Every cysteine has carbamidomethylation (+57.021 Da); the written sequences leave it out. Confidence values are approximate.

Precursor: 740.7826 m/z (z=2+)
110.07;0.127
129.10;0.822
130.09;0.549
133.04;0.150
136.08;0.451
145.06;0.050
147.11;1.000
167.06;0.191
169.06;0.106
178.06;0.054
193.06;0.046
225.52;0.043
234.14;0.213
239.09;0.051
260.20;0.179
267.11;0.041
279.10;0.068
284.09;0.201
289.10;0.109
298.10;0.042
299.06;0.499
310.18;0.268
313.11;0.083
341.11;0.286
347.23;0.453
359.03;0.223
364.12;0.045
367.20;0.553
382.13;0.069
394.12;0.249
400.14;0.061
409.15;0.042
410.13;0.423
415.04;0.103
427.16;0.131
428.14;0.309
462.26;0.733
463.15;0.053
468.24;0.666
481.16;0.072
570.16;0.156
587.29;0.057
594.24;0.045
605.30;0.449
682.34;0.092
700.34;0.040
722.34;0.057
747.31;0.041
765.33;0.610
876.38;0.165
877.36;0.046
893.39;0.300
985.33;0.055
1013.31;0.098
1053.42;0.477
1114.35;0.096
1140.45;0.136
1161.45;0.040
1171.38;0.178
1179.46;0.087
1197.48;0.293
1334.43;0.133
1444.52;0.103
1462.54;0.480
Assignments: {"y1": 147.11, "y2": 310.18, "y3": 367.20, "y4": 468.24, "y5": 605.30, "y6": 765.33, "y7": 893.39, "y8": 1053.42, "y9": 1140.45, "y10": 1197.48, "b2": 169.06, "b3": 284.09, "b4": 341.11, "b5": 428.14, "b9": 1013.31, "b11": 1171.38, "y1-H2O": 129.10, "y1-NH3": 130.09, "y5-H2O": 587.29, "y10-H2O": 1179.46, "b5-H2O": 410.13, "b6-H2O": 570.16, "a4": 313.11, "a5": 400.14, "a9": 985.33, "internal GS": 145.06, "internal CQ": 289.10, "internal CH": 298.10, "imm. H": 110.07, "imm. C(cam)": 133.04, "imm. Y": 136.08}
Best candidate: [-17.0265]-QGDGSCQCHTGYK
Posterior probability: 99%
Theoretical neutral mass: 1479.5507 Da; Precursor error: -0.0 ppm; Matched intensity: 65%; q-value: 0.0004; Protein: Protein disulfide isomerase Creld2 (Creld2, Q9CYA0); Species: Mus musculus

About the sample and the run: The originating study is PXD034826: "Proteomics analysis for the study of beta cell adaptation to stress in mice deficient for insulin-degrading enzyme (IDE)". Organism of origin: Mus musculus. Experimental condition: strain: NOD; material: pancreatic islets. Proteins were digested with trypsin. What were the spectra measured on? timsTOF. Fragment m/z values are singly charged equivalents where a charge could be assigned, and as recorded otherwise.